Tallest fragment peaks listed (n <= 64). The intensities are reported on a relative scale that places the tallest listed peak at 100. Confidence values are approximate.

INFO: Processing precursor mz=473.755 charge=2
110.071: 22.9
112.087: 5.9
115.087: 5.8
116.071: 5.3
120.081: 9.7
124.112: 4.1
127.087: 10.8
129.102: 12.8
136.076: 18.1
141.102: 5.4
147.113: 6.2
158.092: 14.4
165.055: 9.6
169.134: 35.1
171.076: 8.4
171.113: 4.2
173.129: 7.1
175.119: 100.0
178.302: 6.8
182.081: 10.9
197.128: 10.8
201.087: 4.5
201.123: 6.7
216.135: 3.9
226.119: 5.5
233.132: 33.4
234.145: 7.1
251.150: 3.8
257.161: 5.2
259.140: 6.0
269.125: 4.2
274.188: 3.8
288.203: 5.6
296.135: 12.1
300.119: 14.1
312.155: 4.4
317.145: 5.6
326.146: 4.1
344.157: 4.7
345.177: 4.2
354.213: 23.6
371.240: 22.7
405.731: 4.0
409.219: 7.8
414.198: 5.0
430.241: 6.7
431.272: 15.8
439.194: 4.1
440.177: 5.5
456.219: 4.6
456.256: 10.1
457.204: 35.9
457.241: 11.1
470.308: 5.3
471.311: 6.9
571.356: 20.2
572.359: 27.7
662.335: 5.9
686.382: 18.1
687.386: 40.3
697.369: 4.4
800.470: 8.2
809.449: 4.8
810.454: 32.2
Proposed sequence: M(ox)IDTVPVR (99%)
PTMs: oxidation on M1 | Theoretical neutral mass: 945.4954 Da | Backbone bonds with an ion: 6 of 7 | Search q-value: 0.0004 | Protein's organism: Scylla paramamosain | Precursor neutral mass: 945.495 Da | Order not fixed by the main ion series: M1-I2
Annotation:
110.071: 22.9 unknown
112.087: 5.9 imm R-NH3
115.087: 5.8 unknown
116.071: 5.3 unknown
120.081: 9.7 unknown
124.112: 4.1 unknown
127.087: 10.8 unknown
129.102: 12.8 unknown
136.076: 18.1 unknown
141.102: 5.4 unknown
147.113: 6.2 unknown
158.092: 14.4 y1-NH3+
165.055: 9.6 unknown
169.134: 35.1 unknown
171.076: 8.4 unknown
171.113: 4.2 unknown
173.129: 7.1 unknown
175.119: 100.0 y1+
178.302: 6.8 unknown
182.081: 10.9 unknown
197.128: 10.8 b2-CH4SO+
201.087: 4.5 unknown
201.123: 6.7 unknown
216.135: 3.9 unknown
226.119: 5.5 unknown
233.132: 33.4 a2+
234.145: 7.1 unknown
251.150: 3.8 unknown
257.161: 5.2 y2-NH3+
259.140: 6.0 unknown
269.125: 4.2 unknown
274.188: 3.8 y2+
288.203: 5.6 unknown
296.135: 12.1 unknown
300.119: 14.1 unknown
312.155: 4.4 b3-CH4SO+
317.145: 5.6 unknown
326.146: 4.1 unknown
344.157: 4.7 unknown
345.177: 4.2 unknown
354.213: 23.6 y3-NH3+
371.240: 22.7 y3+
405.731: 4.0 unknown
409.219: 7.8 unknown
414.198: 5.0 unknown
430.241: 6.7 unknown
431.272: 15.8 unknown
439.194: 4.1 unknown
440.177: 5.5 unknown
456.219: 4.6 unknown
456.256: 10.1 unknown
457.204: 35.9 unknown
457.241: 11.1 unknown
470.308: 5.3 y4+
471.311: 6.9 unknown
571.356: 20.2 y5+
572.359: 27.7 unknown
662.335: 5.9 unknown
686.382: 18.1 y6+
687.386: 40.3 unknown
697.369: 4.4 unknown
800.470: 8.2 unknown
809.449: 4.8 unknown
810.454: 32.2 unknown

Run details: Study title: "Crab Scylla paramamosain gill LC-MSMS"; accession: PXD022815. This sample is of Scylla paramamosain origin. Protease: trypsin. The spectra come from Orbitrap Fusion Lumos, and fragmentation was by HCD.